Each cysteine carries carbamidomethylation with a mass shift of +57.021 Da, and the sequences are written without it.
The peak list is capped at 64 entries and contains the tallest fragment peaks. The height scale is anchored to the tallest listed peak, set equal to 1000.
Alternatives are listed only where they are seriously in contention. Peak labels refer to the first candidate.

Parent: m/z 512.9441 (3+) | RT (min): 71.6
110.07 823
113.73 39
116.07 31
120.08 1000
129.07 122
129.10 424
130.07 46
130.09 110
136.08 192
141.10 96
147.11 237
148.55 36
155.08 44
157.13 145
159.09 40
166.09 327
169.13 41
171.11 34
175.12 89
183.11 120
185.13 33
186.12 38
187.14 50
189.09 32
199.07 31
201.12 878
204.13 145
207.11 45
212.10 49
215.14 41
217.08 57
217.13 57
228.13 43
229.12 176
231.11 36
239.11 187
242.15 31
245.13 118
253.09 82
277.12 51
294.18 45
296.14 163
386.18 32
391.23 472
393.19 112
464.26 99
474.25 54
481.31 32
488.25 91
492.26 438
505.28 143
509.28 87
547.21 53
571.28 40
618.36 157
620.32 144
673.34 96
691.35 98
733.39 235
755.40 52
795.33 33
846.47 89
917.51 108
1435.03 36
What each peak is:
110.07 → H immonium
120.08 → F immonium
129.10 → y(1)-H2O
130.09 → y(1)-NH3
147.11 → y(1)
155.08 → int(GP)
157.13 → int(AL-CO)
185.13 → int(AL)
201.12 → int(LD-CO)
212.10 → int(NP)
217.13 → int(PF-CO)
228.13 → int(VQ)
229.12 → int(LD)
239.11 → b(2)
245.13 → int(PF)
294.18 → y(2)
296.14 → b(3)
391.23 → y(3)
393.19 → b(4)
464.26 → a(5)
474.25 → b(5)-H2O
488.25 → y(4)-NH3
492.26 → b(5)
505.28 → y(4)
618.36 → y(5)
620.32 → b(6)
673.34 → b(7)-H2O
691.35 → b(7)
733.39 → y(6)
846.47 → y(7)
917.51 → y(8)
Suggested sequence: HTGPVQALDINPFK (prob. 99%)
PTMs: none; Error: +0.5 ppm; Bond coverage: 12 of 13; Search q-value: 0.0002; Neutral mass: 1535.810 Da

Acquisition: Proteins were subjected to digestion with trypsin. Mass spectrometer: Q Exactive.